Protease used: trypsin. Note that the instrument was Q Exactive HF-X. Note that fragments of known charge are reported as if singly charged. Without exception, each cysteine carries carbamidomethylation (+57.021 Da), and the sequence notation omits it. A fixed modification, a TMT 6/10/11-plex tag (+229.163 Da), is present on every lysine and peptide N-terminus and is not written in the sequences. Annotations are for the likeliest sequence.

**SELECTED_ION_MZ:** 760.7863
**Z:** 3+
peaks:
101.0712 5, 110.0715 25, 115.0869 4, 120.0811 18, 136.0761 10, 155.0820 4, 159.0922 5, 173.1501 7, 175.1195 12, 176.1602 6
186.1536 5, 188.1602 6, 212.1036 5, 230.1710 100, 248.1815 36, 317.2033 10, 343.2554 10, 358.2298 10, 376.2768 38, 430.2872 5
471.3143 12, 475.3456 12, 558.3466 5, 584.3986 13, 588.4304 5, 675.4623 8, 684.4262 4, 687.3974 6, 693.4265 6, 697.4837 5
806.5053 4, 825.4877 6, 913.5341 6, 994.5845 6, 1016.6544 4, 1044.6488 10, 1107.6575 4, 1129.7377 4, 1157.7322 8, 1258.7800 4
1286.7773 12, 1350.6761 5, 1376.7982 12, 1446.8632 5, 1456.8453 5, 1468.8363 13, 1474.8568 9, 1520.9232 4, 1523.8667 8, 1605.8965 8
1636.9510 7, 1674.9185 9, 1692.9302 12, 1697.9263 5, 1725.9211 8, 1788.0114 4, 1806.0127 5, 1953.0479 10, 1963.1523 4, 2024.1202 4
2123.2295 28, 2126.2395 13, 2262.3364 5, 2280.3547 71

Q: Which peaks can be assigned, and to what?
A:
- imm(Q), 101.0712
- tag ion, 230.1710
- b1, 317.2033
- y1, 376.2768
- b2, 430.2872
- y2, 475.3456
- b3, 558.3466
- y3, 588.4304
- y4, 675.4623
- y5, 806.5053
- y7, 994.5845
- a5, 1016.6544
- b5, 1044.6488
- a6, 1129.7377
- b6, 1157.7322
- a7, 1258.7800
- b7, 1286.7773
- a9, 1446.8632
- b9-H2O, 1456.8453
- b9, 1474.8568
- b10, 1605.8965
- b11-H2O, 1674.9185
- b11, 1692.9302
- b12-H2O, 1788.0114
- b12, 1806.0127
- p, 2280.3547

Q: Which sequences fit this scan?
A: SLQEKLESTMSLVK (high)

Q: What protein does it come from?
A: Inositol 1,4,5-trisphosphate-gated calcium channel ITPR2 (ITPR2, Q14571), residues 2648 to 2661.